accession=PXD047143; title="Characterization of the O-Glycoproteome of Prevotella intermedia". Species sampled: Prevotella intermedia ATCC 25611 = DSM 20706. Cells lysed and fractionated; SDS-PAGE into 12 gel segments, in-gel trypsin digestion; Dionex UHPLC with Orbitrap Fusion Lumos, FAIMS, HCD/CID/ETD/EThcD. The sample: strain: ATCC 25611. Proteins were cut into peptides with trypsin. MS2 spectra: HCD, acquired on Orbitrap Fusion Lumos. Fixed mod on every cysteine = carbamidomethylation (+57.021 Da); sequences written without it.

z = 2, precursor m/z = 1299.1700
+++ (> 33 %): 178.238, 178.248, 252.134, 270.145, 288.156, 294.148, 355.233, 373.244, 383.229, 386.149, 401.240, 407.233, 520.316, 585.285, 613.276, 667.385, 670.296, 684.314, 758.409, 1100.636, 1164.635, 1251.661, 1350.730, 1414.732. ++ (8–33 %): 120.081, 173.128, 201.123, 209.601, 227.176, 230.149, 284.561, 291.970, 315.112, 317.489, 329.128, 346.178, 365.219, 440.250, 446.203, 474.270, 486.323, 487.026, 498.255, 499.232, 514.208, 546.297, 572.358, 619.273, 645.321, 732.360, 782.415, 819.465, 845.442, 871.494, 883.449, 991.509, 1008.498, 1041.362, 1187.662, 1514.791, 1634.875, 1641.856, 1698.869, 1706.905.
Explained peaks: 120.081 is imm(F) | 173.128 is a2 | 201.123 is b2 | 230.149 is y2-CH4SO | 270.145 is b3-H2O | 288.156 is b3 | 294.148 is y2 | 315.112 is int GPC | 329.128 is int PCA | 373.244 is a4 | 383.229 is b4-H2O | 386.149 is int GPCA | 401.240 is b4 | 407.233 is y3 | 498.255 is int PALTD | 514.208 is int PCAGGA | 520.316 is y4 | 645.321 is int PALTDF | 667.385 is y5 | 782.415 is y6 | 819.465 is y7-CH4SO | 1100.636 is y10-CH4SO | 1164.635 is y10 | 1187.662 is y11-CH4SO | 1251.661 is y11 | 1350.730 is y12-CH4SO | 1414.732 is y12 | 1634.875 is y16-CH4SO | 1641.856 is y15 | 1698.869 is y16
Best candidate: ISSILGPCAGGAVYSPALTDFIIM[+15.9949]K
Posterior probability: 0.99
PTMs: oxidation on M24
Calculated mass: 2596.3281 Da
Error: -1.0 ppm
Matched intensity: 59%
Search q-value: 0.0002
Measured neutral mass: 2596.325 Da
Peptide ends: one end was not made by the enzyme